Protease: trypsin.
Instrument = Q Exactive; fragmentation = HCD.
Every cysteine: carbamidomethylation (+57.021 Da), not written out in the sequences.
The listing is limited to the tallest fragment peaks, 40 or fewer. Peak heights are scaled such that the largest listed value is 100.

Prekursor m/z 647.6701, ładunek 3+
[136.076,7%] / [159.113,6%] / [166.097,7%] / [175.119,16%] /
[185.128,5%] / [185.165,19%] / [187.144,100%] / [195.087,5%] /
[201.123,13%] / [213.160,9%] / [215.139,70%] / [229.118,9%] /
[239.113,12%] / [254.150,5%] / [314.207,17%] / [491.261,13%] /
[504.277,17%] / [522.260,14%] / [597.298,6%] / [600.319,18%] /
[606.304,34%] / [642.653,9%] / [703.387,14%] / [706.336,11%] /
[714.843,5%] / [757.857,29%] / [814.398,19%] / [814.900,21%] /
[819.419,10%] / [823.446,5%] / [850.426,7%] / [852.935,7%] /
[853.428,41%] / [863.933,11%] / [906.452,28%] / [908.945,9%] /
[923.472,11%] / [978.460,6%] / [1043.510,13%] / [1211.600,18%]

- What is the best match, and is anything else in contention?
  TLVISTDPAHSLSDSLER
Confidence: almost certain
Next best: none

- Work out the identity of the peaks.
  175.119 → y1
185.165 → internal LV-CO
187.144 → a2
201.123 → internal IS
213.160 → internal LV
215.139 → b2
314.207 → b3
504.277 → y4
522.260 → y9²⁺
597.298 → y11-H2O²⁺
606.304 → y11²⁺
706.336 → y6
757.857 → y14²⁺
814.398 → y15²⁺
814.900 → y15²⁺+i
819.419 → y7
863.933 → y16²⁺
906.452 → y8
1043.510 → y9
1211.600 → y11

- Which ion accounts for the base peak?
  Peak at m/z 187.144, assigned a2: the first 2 residues (TL), charge 1+, minus CO.

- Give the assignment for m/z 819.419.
  The ion y7 gives the peak at m/z 819.419; it corresponds to the last 7 residues (LSDSLER), charge 1+.